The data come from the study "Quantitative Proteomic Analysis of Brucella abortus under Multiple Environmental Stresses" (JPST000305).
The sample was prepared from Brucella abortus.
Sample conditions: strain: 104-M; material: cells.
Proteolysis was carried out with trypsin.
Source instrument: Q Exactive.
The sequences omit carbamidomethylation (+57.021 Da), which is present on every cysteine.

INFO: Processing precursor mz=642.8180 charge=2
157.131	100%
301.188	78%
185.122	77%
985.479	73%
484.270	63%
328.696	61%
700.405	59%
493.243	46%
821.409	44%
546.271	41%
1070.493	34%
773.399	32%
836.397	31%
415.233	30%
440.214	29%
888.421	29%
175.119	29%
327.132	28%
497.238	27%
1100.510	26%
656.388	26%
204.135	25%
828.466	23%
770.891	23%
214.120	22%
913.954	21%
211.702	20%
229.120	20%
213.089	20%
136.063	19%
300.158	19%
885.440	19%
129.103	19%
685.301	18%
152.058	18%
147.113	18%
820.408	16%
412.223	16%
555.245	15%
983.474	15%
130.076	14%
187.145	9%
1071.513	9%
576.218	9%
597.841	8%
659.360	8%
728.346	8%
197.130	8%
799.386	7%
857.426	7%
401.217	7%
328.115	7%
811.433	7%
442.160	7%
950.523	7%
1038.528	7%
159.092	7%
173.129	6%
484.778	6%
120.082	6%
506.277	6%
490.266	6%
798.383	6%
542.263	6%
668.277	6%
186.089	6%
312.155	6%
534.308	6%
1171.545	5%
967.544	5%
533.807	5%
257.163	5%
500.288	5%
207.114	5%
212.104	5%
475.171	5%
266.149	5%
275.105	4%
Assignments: 147.113 y1 +K; 204.135 y2 +G; 301.188 y3 +P; 415.233 y4 +N; 546.271 y5 +M; 659.360 y6 +I; 773.399 y7 +N; 888.421 y8 +D; 985.479 y9 +P; 493.243 y9^2; 1100.510 y10 +D; 300.158 b3 +ALD; 129.103 y1-18; 157.131 a2; 327.132 int PDN; 328.115 int DPD; 440.214 int PDNI; 442.160 int DPDN; 685.301 int PDNIMN
What it could be:
* ALDPDNIMNPGK | almost certain
Mods: none
Calculated monoisotopic mass: 1283.6180 Da
Matched intensity: 40%
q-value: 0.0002
Protein: D-lactate dehydrogenase (cytochrome) (BruAb1_1405, Q57C99)
Location: 454-465